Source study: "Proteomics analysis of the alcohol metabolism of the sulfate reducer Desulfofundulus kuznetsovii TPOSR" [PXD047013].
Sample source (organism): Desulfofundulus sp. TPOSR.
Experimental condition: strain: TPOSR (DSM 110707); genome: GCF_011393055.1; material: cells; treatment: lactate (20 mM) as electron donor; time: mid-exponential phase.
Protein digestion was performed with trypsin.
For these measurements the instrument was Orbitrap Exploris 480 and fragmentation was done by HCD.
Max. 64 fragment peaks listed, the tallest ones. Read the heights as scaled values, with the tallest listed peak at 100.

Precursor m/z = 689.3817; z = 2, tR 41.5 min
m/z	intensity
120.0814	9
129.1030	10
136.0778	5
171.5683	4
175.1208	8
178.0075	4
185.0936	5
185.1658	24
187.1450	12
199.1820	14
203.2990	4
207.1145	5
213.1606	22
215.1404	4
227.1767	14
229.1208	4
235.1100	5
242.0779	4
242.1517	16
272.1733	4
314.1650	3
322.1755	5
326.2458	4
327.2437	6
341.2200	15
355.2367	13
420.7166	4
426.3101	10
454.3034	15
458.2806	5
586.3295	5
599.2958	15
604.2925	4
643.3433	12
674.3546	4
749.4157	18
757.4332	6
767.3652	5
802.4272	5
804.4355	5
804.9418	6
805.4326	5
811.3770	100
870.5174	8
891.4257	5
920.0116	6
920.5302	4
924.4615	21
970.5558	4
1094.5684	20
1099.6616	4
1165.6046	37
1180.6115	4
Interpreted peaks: 120.0814 -> imm(F), 136.0778 -> imm(Y), 175.1208 -> y1, 185.1658 -> a2, 199.1820 -> internal LI-CO, 213.1606 -> b2, 227.1767 -> internal LI, 242.1517 -> internal LAG, 341.2200 -> b4, 355.2367 -> internal LAGL, 426.3101 -> a5, 454.3034 -> b5, 599.2958 -> y5, 811.3770 -> y7, 924.4615 -> y8, 1094.5684 -> y10, 1165.6046 -> y11
Likeliest peptide: VLAGLIPDFYGGR
How sure: 99%
Mods: none
Molecular formula: C65H100N16O17
Monoisotopic mass: 1376.7452 Da
Bond coverage: 7 of 12
Precursor neutral mass: 1376.749 Da